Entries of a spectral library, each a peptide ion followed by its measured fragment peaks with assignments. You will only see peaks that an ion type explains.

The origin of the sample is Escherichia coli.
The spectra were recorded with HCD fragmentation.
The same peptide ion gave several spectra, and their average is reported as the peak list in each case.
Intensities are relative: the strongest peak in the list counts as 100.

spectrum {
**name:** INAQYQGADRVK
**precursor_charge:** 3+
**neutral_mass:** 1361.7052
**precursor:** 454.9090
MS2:
m/z:101.071 | relInt:38 | id:immonium Q
m/z:129.066 | relInt:10 | id:int GA
m/z:129.102 | relInt:100 | id:y1-H2O
m/z:130.086 | relInt:23 | id:y1-NH3
m/z:136.076 | relInt:87 | id:immonium Y
m/z:147.113 | relInt:35 | id:y1
m/z:200.103 | relInt:34 | id:int AQ
m/z:200.139 | relInt:9 | id:a2
m/z:211.108 | relInt:10 | id:b2-NH3
m/z:228.134 | relInt:23 | id:b2
m/z:299.172 | relInt:11 | id:b3
m/z:314.145 | relInt:20 | id:int NAQ
m/z:378.704 | relInt:9 | id:y7-NH3^2
m/z:400.194 | relInt:18 | id:int GADR
m/z:402.283 | relInt:17 | id:y3
m/z:468.750 | relInt:9 | id:y8^2
m/z:523.773 | relInt:12 | id:y9-H2O^2
m/z:524.267 | relInt:16 | id:y9-NH3^2
m/z:568.294 | relInt:13 | id:y10^2
m/z:625.318 | relInt:16 | id:y11^2
m/z:645.369 | relInt:74 | id:y6
m/z:756.402 | relInt:19 | id:y7-NH3
m/z:773.429 | relInt:26 | id:y7
m/z:936.489 | relInt:40 | id:y8
}
Confidence: confident